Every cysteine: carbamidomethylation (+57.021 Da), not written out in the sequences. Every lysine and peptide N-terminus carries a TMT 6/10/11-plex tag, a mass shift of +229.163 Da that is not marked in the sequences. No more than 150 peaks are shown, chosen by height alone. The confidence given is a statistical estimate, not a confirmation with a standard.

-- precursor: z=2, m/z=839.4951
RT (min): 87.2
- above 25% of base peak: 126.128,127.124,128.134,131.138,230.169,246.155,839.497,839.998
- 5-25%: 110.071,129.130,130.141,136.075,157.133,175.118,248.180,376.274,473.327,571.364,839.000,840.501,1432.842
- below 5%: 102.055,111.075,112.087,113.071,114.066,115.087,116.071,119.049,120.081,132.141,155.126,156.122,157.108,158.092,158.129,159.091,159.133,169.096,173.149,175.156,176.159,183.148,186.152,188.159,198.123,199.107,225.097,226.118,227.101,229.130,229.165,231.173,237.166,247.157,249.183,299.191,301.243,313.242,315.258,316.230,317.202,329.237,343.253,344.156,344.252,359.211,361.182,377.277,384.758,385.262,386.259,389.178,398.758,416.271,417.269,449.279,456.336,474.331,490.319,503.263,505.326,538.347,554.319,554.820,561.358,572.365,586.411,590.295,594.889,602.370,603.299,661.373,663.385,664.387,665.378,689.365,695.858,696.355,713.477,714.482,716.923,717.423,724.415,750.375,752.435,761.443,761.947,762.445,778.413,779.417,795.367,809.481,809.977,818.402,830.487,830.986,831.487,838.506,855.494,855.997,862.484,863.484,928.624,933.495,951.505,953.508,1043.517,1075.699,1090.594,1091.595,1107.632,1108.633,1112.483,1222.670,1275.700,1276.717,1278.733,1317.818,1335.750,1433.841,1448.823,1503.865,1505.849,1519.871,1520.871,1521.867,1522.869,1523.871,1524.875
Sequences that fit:
1. LLDKFIEDAR	90%
Modified residues: only the fixed ones; Share of listed intensity explained: 73%; Backbone bonds with an ion: 9 of 9; Measured neutral mass: 1676.976 Da; Order not fixed by the main ion series: none
Fragment annotation: 175.118 = y1; 246.155 = y2; 361.182 = y3; 750.375 = y6; 1107.632 = y7; 554.319 = y7++; 1335.750 = y9; 343.253 = b1; 456.336 = b2; 571.364 = b3; 928.624 = b4; 538.347 = b5++; 594.889 = b6++; 1317.818 = b7; 1432.842 = b8; 716.923 = b8++; 1503.865 = b9; 752.435 = b9++; 157.108 = y1-H2O; 158.092 = y1-NH3; 229.130 = y2-NH3; 344.156 = y3-NH3; 315.258 = a1; 830.487 = precursor-H2O++; 830.986 = precursor-NH3++; 839.497 = precursor++; 102.055 = imm. E; 112.087 = imm. R-NH3; 120.081 = imm. F; 230.169 = whole tag; 126.128 = tag reporter; 127.124 = tag reporter; 128.134 = tag reporter; 129.130 = tag reporter; 130.141 = tag reporter; 131.138 = tag reporter; 132.141 = tag reporter 13C; 231.173 = whole tag 13C; 247.157 = y2 13C; 554.820 = y7++ 13C; 572.365 = b3 13C; 717.423 = b8++ 13C; 831.487 = precursor-NH3++ 13C; 839.998 = precursor++ 13C; 840.501 = precursor++ 13C2; 1108.633 = y7 13C; 1433.841 = b8 13C

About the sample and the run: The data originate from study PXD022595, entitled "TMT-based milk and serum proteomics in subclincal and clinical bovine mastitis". Organism: Bos taurus. Naturally occurring bovine mastitis was studied by quantifying milk and serum proteome changes in healthy cows, cows with subclinical mastitis and cows with clinical mastitis. Samples from individual cows were TMT sixplex labelled together with a pooled internal standard and analysed by shotgun LC-MS/MS; these runs are the serum sets. Sample details: material: serum. For digestion, trypsin was used. The experiment used Q Exactive as its mass spectrometer.